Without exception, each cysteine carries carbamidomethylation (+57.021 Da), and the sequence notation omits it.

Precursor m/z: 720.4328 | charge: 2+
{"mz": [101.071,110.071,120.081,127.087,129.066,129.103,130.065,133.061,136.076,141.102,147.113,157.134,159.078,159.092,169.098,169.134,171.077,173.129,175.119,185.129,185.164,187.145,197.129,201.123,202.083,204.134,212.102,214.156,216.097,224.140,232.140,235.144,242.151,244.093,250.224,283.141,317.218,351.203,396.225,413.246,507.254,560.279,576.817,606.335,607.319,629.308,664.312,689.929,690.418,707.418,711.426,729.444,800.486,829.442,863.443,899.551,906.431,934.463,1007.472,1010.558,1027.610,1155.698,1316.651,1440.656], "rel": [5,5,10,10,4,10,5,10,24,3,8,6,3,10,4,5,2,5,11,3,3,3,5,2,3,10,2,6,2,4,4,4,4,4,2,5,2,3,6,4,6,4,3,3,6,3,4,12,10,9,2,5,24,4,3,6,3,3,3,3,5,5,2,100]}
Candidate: QIK(carb)QVAGIELLGK, probability 0.85; alternatively anything else, probability 0.15
Formula: C64H114N18O19; Monoisotopic mass: 1438.8508 Da; Mass error: +0.2 ppm; Explained intensity: 23%; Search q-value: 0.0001; Protein match: Adenylosuccinate lyase (purB, Q9I0K9); Location: 194-206
Interpreted peaks:
147.113 → y(1)
204.134 → y(2)
317.218 → y(3)
729.444 → y(7)
800.486 → y(8)
899.551 → y(9)
1027.610 → y(10)
242.151 → b(2)
413.246 → b(3)
711.426 → b(6)
1010.558 → b(9)
129.103 → y(1)-H2O
224.140 → b(2)-H2O
396.225 → b(3)-NH3
101.071 → a(1)
214.156 → a(2)

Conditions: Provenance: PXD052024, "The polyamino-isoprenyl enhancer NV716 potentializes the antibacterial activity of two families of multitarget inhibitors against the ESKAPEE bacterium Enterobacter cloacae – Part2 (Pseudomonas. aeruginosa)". The biological material was derived from Pseudomonas aeruginosa BWHPSA046. Conditions of this sample: strain: PAO1; material: total cell lysate; extract: streptavidin enrichment of desthiobiotin-clicked proteins. Proteolysis was carried out with trypsin. The instrument used was Q Exactive Plus. Charge deconvolution was applied to those fragments whose charge was readable.